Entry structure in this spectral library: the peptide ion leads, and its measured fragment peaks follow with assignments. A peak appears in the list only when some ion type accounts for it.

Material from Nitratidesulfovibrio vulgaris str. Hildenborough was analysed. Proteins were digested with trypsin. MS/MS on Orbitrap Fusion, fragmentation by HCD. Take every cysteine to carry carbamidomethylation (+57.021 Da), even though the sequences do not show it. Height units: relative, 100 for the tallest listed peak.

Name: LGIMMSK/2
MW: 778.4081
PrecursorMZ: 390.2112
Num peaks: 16
104.05 38 immonium M
129.10 56 y1-H2O
130.09 23 y1-NH3
143.12 27 a2
147.11 49 y1
171.11 35 b2
216.14 21 y2-H2O
234.15 100 y2
235.09 7 int MM-CO
245.13 9 int IM
263.09 7 int MM
302.15 51 int GIM
365.19 64 y3
496.23 56 y4
609.31 8 y5
666.33 90 y6
P(correct): 0.99

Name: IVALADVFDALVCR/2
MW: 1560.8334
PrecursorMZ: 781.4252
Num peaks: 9
185.17 41 a2
213.16 93 b2
284.20 100 b3
618.34 29 y5
733.37 31 y6
880.44 76 y7
1094.53 84 y9
1165.57 97 y10
1349.70 43 y12
P(correct): 0.99

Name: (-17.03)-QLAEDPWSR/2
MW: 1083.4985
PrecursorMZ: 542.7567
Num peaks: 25
102.06 6 immonium E
173.09 6 int AE-CO
175.12 5 y1
197.13 9 a2
201.09 18 int AE
225.12 4 b2
227.07 3 int ED-H2O
245.08 4 int ED
256.15 3 int PW-CO
262.15 8 y2
268.17 6 a3
273.15 9 y4 2+
284.14 3 int PW
296.16 8 b3
298.10 3 int AED-H2O
316.12 9 int AED
431.20 1 y3-NH3
448.23 6 y3
527.28 3 y4-H2O
528.26 3 y4-NH3
545.29 100 y4
660.31 25 y5
771.34 6 y6-H2O
789.35 11 y6
860.40 4 y7
P(correct): 0.99